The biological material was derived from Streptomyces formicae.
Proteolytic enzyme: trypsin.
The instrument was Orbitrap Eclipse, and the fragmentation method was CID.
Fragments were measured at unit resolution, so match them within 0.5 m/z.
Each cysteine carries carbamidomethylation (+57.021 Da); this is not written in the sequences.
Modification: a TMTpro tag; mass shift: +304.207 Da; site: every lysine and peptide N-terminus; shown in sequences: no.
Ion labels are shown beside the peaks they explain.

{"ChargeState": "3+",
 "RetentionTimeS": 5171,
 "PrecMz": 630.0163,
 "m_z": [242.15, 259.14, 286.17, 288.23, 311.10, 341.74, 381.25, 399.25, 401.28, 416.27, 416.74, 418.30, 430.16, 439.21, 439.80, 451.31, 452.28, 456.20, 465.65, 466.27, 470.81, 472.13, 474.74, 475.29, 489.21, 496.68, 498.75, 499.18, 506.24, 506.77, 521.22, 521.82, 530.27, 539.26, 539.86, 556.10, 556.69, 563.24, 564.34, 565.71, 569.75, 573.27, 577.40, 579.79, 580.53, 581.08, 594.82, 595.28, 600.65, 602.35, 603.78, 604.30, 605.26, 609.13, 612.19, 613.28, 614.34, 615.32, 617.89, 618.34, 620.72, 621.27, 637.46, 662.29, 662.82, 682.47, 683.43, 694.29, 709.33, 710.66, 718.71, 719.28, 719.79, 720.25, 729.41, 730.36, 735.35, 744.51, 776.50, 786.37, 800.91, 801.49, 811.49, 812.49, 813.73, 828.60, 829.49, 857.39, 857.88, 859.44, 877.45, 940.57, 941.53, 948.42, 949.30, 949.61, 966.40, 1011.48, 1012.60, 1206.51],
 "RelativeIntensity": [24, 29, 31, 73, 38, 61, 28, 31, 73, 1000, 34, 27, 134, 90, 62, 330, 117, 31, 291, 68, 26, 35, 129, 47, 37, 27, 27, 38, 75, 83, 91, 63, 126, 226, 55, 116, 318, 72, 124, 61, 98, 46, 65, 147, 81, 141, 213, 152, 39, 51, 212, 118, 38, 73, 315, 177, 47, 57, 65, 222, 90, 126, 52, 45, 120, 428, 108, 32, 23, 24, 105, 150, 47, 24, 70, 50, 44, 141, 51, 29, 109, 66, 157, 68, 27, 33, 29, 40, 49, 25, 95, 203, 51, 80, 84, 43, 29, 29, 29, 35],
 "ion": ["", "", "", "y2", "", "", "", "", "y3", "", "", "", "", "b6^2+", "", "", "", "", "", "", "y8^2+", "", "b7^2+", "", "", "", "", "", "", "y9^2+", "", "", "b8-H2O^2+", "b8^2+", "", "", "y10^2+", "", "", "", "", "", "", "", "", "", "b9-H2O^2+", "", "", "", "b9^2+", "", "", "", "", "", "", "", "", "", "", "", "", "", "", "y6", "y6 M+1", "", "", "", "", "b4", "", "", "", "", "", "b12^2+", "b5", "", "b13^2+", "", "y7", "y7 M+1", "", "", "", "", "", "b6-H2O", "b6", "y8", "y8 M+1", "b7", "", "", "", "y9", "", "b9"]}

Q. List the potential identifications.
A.
1. AIDDGTAEEPLALLR - almost certain, 99%

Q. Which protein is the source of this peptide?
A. 3'-to-5' exoribonuclease RNase R (KY5_2355c, A0A291Q7A2), residues 182 to 196.

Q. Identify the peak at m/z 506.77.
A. m/z 506.77 is y9^2+: the last 9 residues (AEEPLALLR), charge 2+.

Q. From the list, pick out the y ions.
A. y2, y3, y6, y7, y8, y9 and y10.

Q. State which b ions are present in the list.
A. b4, b5, b6, b7, b8, b9, b12 and b13.